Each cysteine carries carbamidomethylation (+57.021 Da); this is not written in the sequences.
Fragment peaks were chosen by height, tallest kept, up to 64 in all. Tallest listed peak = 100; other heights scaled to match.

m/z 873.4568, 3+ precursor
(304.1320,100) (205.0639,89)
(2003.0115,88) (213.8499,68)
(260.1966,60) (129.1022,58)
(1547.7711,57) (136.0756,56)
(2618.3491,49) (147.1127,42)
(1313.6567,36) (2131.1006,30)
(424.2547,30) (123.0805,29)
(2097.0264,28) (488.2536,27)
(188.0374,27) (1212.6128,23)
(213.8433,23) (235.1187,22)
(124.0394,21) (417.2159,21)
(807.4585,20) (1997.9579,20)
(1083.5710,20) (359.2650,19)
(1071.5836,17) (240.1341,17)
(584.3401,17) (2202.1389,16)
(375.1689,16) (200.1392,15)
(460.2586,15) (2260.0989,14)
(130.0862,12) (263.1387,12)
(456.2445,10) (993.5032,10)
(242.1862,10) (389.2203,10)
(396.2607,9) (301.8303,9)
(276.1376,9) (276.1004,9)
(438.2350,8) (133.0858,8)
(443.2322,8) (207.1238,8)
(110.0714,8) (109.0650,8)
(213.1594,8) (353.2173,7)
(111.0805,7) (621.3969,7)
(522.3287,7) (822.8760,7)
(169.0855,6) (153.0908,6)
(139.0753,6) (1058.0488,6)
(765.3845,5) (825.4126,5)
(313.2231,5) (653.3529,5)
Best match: GM[+15.9949]VLAKPGSITPHTEFEGEVYVLK
Confidence: confident
Modifications: oxidation on M2 | Elemental formula: C119H188N28O36S | Backbone bonds with an ion: 15 of 23 | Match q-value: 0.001 | Observed mass: 2617.349 Da
Labelled peaks:
- 147.1127: y1
- 260.1966: y2
- 359.2650: y3
- 522.3287: y4
- 621.3969: y5
- 807.4585: y7
- 1083.5710: y9
- 1212.6128: y10
- 1313.6567: y11
- 1547.7711: y13
- 2003.0115: y18
- 2131.1006: y19
- 2202.1389: y20
- 205.0639: b2
- 304.1320: b3
- 417.2159: b4
- 488.2536: b5
- 1071.5836: b11
- 653.3529: b13++
- 1997.9579: b19
- 2097.0264: b20
- 2260.0989: b21
- 129.1022: y1-H2O
- 130.0862: y1-NH3
- 242.1862: y2-H2O
- 765.3845: y13-H2O++
- 993.5032: y18-NH3++
- 240.1341: b3-CH4SO
- 353.2173: b4-CH4SO
- 424.2547: b5-CH4SO
- 276.1376: a3
- 389.2203: a4
- 460.2586: a5
- 2618.3491: parent
- 200.1392: int. AK
- 207.1238: int. PH-CO
- 213.1594: int. VL
- 235.1187: int. PH
- 263.1387: int. VY
- 313.2231: int. LAK
- 456.2445: int. PGSIT
- 110.0714: imm(H)
- 136.0756: imm(Y)

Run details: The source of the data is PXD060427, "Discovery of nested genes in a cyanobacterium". Derived from Synechocystis sp. PCC 6803. Sample conditions: strain: PCC 6803; material: cells; genotype: wild type with plasmid pVZ322S expressing Slr1079-3xFLAG; treatment: bait: Slr1079-3xFLAG; time: 24 h after rhamnose induction; medium: CD medium (high-density cultivation); extract: anti-FLAG co-immunoprecipitation eluate. Protease for the digest: trypsin. The experiment used Q Exactive HF as its mass spectrometer. Charge deconvolution was applied to those fragments whose charge was readable.